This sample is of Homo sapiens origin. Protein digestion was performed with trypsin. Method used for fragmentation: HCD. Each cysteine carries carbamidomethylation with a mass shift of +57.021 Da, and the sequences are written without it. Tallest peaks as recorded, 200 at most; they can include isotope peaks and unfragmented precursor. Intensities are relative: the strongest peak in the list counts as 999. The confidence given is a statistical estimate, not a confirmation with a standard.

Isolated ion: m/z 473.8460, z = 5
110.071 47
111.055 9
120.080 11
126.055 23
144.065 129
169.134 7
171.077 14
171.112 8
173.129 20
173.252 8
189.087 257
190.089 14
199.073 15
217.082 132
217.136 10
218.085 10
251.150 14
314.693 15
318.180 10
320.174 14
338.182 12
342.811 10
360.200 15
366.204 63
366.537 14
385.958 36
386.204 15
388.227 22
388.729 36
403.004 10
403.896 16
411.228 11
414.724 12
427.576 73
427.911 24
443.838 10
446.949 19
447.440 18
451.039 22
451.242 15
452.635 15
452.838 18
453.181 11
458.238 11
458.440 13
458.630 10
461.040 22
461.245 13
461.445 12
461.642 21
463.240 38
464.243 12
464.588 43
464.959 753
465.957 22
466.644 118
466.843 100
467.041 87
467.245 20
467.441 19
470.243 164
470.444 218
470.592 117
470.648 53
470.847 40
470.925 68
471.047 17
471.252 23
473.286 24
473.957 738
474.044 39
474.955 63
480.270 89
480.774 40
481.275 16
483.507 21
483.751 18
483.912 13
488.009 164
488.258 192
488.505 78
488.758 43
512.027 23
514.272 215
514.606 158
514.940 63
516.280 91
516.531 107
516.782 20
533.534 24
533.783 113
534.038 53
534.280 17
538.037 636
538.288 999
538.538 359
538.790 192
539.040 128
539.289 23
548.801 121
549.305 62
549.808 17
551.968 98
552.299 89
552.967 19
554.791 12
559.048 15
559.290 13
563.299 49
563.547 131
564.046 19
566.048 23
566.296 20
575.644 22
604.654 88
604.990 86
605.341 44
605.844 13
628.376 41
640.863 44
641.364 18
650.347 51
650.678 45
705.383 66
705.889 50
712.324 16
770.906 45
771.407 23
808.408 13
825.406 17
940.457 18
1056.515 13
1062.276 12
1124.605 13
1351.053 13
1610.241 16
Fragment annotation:
480.270 y9++
548.801 y10++
366.204 y10+++
605.341 y11++
403.896 y11+++
640.863 y12++
427.576 y12+++
705.383 y13++
470.592 y13+++
770.906 y14++
514.272 y14+++
551.968 y15+++
575.644 y16+++
604.654 y17+++
650.347 y18+++
217.082 b2
712.324 b7
825.406 b8
199.073 b2-H2O
189.087 a2
470.243 parent-H2O^5
470.444 parent-NH3^5
320.174 int(SLH-H2O)
338.182 int(SLH)
110.071 immonium H
190.089 a2 isotope
218.085 b2 isotope
366.537 y10+++ isotope
427.911 y12+++ isotope
470.648 parent-NH3^5 isotope
470.847 parent-NH3^5 2nd isotope
470.925 y13+++ isotope
471.047 parent-NH3^5 3rd isotope
480.774 y9++ isotope
481.275 y9++ 2nd isotope
514.606 y14+++ isotope
514.940 y14+++ 2nd isotope
549.305 y10++ isotope
549.808 y10++ 2nd isotope
552.299 y15+++ isotope
604.990 y17+++ isotope
605.844 y11++ isotope
641.364 y12++ isotope
650.678 y18+++ isotope
705.889 y13++ isotope
771.407 y14++ isotope
Likeliest peptide: DTSLHSALMEAIHSAGGKDRLR (firm)
Elemental formula: C98H165N33O33S | Theoretical neutral mass: 2364.1968 Da | Error: -1.4 ppm | Intensity explained: 31% | Backbone bonds with an ion: 11 of 21 | Species: Homo sapiens | Neutral mass: 2364.194 Da | Residues the ladder does not order: D1-T2, S3-L4, S14-R22